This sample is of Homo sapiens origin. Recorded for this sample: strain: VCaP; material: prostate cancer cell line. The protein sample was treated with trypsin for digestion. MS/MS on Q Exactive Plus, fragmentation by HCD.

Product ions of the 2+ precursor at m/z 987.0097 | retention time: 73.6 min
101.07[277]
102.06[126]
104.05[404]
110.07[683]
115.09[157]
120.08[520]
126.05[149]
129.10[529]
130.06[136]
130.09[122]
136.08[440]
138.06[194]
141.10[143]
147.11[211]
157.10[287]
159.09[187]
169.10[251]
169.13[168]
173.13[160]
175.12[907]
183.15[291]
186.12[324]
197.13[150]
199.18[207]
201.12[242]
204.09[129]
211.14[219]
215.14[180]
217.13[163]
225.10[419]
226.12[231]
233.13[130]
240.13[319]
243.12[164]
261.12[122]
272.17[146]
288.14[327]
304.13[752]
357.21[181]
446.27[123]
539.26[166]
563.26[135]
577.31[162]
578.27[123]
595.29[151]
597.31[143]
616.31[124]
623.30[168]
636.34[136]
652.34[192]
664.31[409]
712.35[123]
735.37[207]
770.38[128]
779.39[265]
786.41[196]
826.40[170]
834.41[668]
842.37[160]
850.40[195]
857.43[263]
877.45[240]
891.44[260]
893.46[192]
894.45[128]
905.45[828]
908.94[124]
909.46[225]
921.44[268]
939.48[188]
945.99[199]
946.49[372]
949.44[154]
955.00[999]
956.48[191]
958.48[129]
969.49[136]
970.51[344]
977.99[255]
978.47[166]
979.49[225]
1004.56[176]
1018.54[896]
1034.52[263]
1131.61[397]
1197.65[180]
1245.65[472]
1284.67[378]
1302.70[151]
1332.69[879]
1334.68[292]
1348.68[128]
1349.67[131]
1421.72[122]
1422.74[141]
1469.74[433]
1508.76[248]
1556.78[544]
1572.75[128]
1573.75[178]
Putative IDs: {"GVM[+15.9949]ISHSNIIAGITGMAER": "90%"}
PTMs: oxidation on M3 | Elemental formula: C82H141N25O27S2 | Theoretical neutral mass: 1971.9870 Da | Share of listed intensity explained: 51% | Organism: Homo sapiens
Explained peaks: imm E 102.06, imm M 104.05, imm H 110.07, a2 129.10, b2 157.10, internal-IS-CO 173.13, y1 175.12, internal-IT-H2O 197.13, internal-IS 201.12, internal-IT 215.14, internal-SH 225.10, internal-M[+15.9949]I-CO 233.13, b3-CH4SO 240.13, internal-M[+15.9949]I 261.12, b3 304.13, y5 563.26, b6-CH4SO 577.31, b6-H2O 623.30, y6 664.31, y14 2+ 735.37, y15-NH3 2+ 770.38, y8 834.41, b8 842.37, b18-NH3 2+ 891.44, y9 905.45, y17 2+ 908.94, p-CH4SO 2+ 955.00, y18 2+ 958.48, p-H2O 2+ 977.99, p-NH3 2+ 978.47, y10 1018.54, y11 1131.61, y12 1245.65, y13 1332.69, y14 1469.74, y15 1556.78